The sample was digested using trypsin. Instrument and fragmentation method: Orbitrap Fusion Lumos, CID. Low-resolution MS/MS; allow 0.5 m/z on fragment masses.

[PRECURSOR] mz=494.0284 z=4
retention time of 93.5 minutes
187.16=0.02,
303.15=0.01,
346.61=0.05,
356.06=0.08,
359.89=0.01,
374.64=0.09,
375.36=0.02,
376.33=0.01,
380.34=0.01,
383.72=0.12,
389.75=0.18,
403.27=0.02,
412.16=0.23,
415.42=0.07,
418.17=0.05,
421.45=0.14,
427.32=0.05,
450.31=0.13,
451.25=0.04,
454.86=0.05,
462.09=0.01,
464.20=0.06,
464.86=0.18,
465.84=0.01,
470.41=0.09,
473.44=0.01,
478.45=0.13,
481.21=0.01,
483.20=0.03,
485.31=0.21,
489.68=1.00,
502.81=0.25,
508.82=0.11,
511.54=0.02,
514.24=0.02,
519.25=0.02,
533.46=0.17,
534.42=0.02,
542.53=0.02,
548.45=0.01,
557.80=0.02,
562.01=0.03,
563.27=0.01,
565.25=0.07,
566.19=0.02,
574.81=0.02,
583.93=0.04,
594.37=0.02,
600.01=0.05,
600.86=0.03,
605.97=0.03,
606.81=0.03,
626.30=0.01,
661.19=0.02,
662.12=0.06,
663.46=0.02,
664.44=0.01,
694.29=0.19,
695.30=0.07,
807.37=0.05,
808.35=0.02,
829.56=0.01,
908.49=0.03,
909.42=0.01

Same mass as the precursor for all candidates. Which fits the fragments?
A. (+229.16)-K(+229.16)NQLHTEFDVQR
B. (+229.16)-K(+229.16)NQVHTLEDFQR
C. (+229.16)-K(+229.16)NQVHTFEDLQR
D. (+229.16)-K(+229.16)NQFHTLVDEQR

Answer: B ((+229.16)-K(+229.16)NQVHTLEDFQR). Matches (b and y ions) = 7 for A, 19 for B, 15 for C and 9 for D.

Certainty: 99%
Marked peaks:
- b6+++, 389.75
- b3++, 415.42
- y3+, 450.31
- y3+ isotope, 451.25
- y7++, 454.86
- b4++, 464.86
- b8+++, 470.41
- precursor-H2O++++, 489.68
- b9+++, 508.82
- b5++, 533.46
- y4+, 565.25
- y4+ isotope, 566.19
- b6++, 583.93
- y5+, 694.29
- y5+ isotope, 695.30
- y6+, 807.37
- y6+ isotope, 808.35
- y7+, 908.49
- y7+ isotope, 909.42